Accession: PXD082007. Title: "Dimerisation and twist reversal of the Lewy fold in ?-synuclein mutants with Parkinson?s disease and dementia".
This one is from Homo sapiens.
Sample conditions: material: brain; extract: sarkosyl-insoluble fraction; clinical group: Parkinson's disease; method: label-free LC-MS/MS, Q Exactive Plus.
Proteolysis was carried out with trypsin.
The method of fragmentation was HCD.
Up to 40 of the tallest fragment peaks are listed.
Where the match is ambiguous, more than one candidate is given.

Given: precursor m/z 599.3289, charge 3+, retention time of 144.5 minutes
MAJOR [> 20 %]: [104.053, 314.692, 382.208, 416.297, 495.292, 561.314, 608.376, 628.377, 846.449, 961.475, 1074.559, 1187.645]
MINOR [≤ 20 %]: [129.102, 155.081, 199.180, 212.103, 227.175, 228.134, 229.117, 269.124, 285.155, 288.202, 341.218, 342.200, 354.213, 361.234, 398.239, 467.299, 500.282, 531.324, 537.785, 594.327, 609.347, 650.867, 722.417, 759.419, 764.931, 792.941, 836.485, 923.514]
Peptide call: GGPGGGLIIIDSMPDIRK
P(correct): 0.99
Other contenders: -
Cleavages seen: 12 of 17; From protein: Protein unc-13 homolog A (UNC13A, Q9UPW8)
Assigned peaks:
- 104.053: imm M
- 129.102: y1-H2O
- 155.081: int. GP
- 199.180: int. LI-CO
- 212.103: b3
- 227.175: int. LI
- 228.134: int. GGL
- 229.117: int. ID
- 269.124: b4
- 285.155: int. GGGL
- 314.692: y5++
- 341.218: int. GGLI
- 342.200: int. IID
- 382.208: int. PGGGL
- 416.297: y3
- 495.292: int. PGGGLI
- 531.324: y4
- 537.785: y9++
- 561.314: y16+++
- 594.327: y10++
- 628.377: y5
- 650.867: y11++
- 722.417: b9
- 759.419: y6
- 792.941: y15++
- 846.449: y7
- 961.475: y8
- 1074.559: y9
- 1187.645: y10